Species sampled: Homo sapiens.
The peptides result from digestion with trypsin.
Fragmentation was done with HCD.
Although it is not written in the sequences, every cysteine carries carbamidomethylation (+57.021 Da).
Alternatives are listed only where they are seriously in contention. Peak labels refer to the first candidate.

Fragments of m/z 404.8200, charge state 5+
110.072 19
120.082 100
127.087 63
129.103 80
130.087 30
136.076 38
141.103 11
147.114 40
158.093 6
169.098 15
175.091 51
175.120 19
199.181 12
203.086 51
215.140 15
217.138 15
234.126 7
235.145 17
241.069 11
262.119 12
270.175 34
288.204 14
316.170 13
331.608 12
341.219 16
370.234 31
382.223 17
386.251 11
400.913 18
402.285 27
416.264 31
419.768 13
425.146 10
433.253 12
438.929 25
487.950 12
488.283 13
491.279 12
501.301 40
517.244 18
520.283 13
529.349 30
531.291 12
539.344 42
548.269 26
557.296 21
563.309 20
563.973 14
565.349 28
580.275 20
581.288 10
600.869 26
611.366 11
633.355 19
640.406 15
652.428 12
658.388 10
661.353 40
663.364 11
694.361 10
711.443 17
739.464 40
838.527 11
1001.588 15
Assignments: 147.114: y1 | 402.285: y3 | 539.344: y4 | 270.175: y4(2+) | 652.428: y5 | 739.464: y6 | 370.234: y6(2+) | 838.527: y7 | 419.768: y7(2+) | 1001.588: y8 | 501.301: y8(2+) | 565.349: y9(2+) | 600.869: y10(2+) | 400.913: y10(3+) | 438.929: y11(3+) | 487.950: y12(3+) | 203.086: b2 | 316.170: b3 | 129.103: y1-H2O | 130.087: y1-NH3 | 175.091: a2 | 234.126: int NF-CO | 262.119: int NF | 110.072: immonium H | 120.082: immonium F | 136.076: immonium Y | 488.283: y12(3+) 13C
Ranking:
1. AMIENFNAKYVSLHVRK: high
PTMs: none; Molecular formula: C91H146N26O24S; Backbone bonds with an ion: 13 of 16; Observed mass: 2019.064 Da; Order not shown by the fragments: A1-M2, E4-N5, V15-R16